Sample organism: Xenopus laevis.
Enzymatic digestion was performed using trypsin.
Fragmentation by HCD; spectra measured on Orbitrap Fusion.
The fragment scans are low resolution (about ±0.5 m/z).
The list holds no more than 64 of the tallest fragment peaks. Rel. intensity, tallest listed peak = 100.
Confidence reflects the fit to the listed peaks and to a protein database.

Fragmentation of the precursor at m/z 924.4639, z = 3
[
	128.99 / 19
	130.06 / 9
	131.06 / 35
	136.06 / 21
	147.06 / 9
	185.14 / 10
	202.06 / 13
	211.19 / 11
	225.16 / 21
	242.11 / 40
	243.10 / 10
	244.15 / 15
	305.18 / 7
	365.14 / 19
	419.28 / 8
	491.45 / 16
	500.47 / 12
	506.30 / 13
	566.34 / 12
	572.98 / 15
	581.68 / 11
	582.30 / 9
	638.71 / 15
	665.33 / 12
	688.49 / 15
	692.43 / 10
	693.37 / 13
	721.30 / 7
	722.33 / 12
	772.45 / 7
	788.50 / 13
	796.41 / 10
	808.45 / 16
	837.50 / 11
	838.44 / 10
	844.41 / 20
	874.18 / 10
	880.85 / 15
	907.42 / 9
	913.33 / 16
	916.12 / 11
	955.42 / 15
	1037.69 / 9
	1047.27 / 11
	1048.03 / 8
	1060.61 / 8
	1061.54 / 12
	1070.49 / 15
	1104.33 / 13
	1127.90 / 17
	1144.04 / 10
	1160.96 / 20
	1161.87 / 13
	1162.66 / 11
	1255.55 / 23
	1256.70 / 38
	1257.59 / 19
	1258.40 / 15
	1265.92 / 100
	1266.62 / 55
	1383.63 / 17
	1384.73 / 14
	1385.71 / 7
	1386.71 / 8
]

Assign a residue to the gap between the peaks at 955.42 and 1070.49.
Measured gap 115.07 versus residue mass 115.03: a match to aspartate (D).

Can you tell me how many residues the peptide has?
Number of residues: 25.

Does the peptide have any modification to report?
None.

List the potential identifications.
1. LQPLLNHLSHSYIGQDFSSQSNTGK (0.99)

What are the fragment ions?
1265.92 y23^2 | 242.11 b2 | 1256.70 y23-H2O^2 | 1255.55 y12 | 225.16 b2-NH3 | 136.06 Y immonium | 1160.96 y21^2 | 844.41 y23^3 | 808.45 y8 | 1070.49 y10 | 955.42 y9 | 506.30 y5 | 788.50 a7 | 1104.33 y20^2 | 693.37 b12-H2O^2 | 1047.27 y19^2 | 147.06 y1 | 1386.71 b12-NH3 | 419.28 y4 | 1060.61 b19-H2O^2 | 721.30 y7 | 305.18 y3

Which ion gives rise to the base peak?
m/z 1265.92 represents y23^2, namely the last 23 residues (PLLNHLSHSYIGQDFSSQSNTGK), charge 2+.

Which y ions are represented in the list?
y1, y3, y4, y5, y7, y8, y9, y10, y12, y19, y20, y21 and y23.

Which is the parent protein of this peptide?
DNA primase large subunit (LOC496363, Q5HZL6), residues 327 to 351 (shared; other genes: 1).

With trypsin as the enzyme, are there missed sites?
Missed sites: 0.